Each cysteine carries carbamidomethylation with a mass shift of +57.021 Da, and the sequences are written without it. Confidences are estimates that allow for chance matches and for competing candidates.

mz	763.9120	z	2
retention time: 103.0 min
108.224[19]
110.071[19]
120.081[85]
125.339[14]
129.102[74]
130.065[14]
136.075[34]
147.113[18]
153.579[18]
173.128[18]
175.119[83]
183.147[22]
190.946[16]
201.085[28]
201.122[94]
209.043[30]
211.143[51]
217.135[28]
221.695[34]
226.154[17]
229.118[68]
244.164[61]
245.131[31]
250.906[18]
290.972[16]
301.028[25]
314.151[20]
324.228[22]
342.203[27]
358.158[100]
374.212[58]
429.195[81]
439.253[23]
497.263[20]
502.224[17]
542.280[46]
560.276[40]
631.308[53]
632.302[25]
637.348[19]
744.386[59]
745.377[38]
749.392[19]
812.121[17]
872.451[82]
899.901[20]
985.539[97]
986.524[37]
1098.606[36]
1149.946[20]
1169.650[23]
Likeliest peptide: DLEALLQLAADAQR (prob. 99%)
Modifications: none; Chemical formula: C65H111N19O23; Monoisotopic mass: 1525.8100 Da; Precursor mass error: -0.4 ppm; Backbone bonds with an ion: 10 of 13; Species: Nitrospira moscoviensis
Fragment assignments: 175.119 = y(1), 201.085 = int(EA), 201.122 = a(2), 229.118 = b(2), 358.158 = b(3), 374.212 = y(3), 429.195 = b(4), 542.280 = b(5), 560.276 = y(5), 631.308 = y(6), 637.348 = b(6)-H2O, 744.386 = y(7), 872.451 = y(8), 985.539 = y(9), 1098.606 = y(10), 1169.650 = y(11)

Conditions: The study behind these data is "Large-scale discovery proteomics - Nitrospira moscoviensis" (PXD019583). This one is from Nitrospira moscoviensis. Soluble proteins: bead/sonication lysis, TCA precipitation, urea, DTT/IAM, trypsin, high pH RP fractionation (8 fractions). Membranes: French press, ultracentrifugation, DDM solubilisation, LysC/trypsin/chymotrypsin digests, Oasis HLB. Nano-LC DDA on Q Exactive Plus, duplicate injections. The sample: run type: fraction series; strain: M-1; genome: NZ_CP011801.1; material: cells; medium: NOB mineral salts medium with nitrite; setting: membrane bioreactor, steady state; extract: soluble protein fraction, high pH reversed-phase fractionated; fraction: high pH fraction 7. The sample was digested using trypsin.